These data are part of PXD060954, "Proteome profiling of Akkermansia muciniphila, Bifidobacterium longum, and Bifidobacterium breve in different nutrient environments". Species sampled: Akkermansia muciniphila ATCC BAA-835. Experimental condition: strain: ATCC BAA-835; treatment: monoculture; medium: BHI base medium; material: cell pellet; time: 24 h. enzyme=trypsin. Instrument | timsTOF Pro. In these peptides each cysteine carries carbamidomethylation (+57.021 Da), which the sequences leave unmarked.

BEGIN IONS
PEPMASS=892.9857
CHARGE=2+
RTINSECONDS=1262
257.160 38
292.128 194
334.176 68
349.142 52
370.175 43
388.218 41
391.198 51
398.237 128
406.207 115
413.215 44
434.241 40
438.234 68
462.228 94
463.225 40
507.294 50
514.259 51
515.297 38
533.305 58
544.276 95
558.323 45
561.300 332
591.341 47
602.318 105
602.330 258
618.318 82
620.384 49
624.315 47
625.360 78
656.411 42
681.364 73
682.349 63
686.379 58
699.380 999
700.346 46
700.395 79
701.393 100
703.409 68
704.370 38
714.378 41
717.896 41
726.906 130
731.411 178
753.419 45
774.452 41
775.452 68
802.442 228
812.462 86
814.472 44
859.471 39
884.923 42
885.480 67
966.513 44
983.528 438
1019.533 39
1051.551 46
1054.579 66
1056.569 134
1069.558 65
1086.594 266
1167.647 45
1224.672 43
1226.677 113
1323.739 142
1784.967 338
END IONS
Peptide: GLYQVGLAGNLPPVMQK
Confidence: confident
Modifications: none
Formula: C81H133N21O22S
Monoisotopic mass: 1783.9655 Da
Intensity explained: 71%
From protein: Amino acid permease-associated region (Amuc_0037, B2UL95)
Protein's organism: Akkermansia muciniphila
Residues whose order the peaks leave open: G1-Y3, P13-V14, M15-K17
Peak annotations: y2-H2O = 257.160, YQ internal = 292.128, b3 = 334.176, YQV internal = 391.198, QVGL internal = 398.237, y3 = 406.207, a4 = 434.241, b4 = 462.228, a5 = 533.305, b5-NH3 = 544.276, b5 = 561.300, y5 = 602.330, b6 = 618.318, y6-NH3 = 682.349, y6 = 699.380, a7 = 703.409, b7-NH3 = 714.378, y14-NH3++ = 717.896, b7 = 731.411, a8 = 774.452, b8 = 802.442, y7 = 812.462, b9 = 859.471, y9-NH3 = 966.513, y9 = 983.528, y10 = 1054.579, b11-NH3 = 1069.558, b11 = 1086.594, y11 = 1167.647, y12 = 1224.672, y13 = 1323.739, prec = 1784.967